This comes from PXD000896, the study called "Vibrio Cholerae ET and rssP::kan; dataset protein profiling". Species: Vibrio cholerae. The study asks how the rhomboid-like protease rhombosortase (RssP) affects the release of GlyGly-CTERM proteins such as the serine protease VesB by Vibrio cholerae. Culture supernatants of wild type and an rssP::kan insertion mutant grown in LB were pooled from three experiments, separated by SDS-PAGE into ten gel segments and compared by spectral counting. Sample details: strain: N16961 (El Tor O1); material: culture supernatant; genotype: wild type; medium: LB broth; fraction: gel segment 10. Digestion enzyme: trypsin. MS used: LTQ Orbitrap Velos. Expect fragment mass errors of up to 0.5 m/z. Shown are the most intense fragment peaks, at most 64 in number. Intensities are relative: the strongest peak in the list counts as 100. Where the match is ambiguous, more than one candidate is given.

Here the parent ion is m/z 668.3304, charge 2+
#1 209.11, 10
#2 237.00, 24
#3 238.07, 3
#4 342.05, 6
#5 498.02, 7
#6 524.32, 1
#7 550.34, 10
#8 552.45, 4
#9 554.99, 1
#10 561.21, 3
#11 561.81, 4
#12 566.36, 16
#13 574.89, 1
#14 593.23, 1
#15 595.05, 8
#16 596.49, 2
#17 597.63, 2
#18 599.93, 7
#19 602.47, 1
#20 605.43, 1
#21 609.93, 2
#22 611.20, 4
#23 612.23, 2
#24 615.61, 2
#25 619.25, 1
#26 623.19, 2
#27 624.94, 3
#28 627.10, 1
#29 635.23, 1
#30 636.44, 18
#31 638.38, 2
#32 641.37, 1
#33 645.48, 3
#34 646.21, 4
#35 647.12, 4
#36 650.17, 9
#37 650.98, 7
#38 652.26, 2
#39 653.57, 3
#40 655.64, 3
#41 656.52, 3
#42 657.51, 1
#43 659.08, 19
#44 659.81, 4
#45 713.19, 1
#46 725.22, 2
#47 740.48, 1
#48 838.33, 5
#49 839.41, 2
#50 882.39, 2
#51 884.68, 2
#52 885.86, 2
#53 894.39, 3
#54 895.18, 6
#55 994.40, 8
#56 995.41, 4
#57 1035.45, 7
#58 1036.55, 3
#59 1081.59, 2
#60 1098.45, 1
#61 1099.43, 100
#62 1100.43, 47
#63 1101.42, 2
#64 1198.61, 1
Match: HVPMM(+15.99)LIGVHGE (0.65); else HVPM(+15.99)MLIGVHGE (0.30)
Neutral mass: 1334.646 Da
Interpreted peaks (best match): 342.05 is y3; 498.02 is y5; 611.20 is y6; 1099.43 is y10; 550.34 is y10^2; 599.93 is y11^2; 237.00 is b2; 725.22 is b6; 838.33 is b7; 994.40 is b9; 566.36 is b10^2; 209.11 is a2; 595.05 is b11^2 or b5-NH3; 659.08 is p-H2O^2; 839.41 is b7 isotope; 995.41 is b9 isotope; 1100.43 is y10 isotope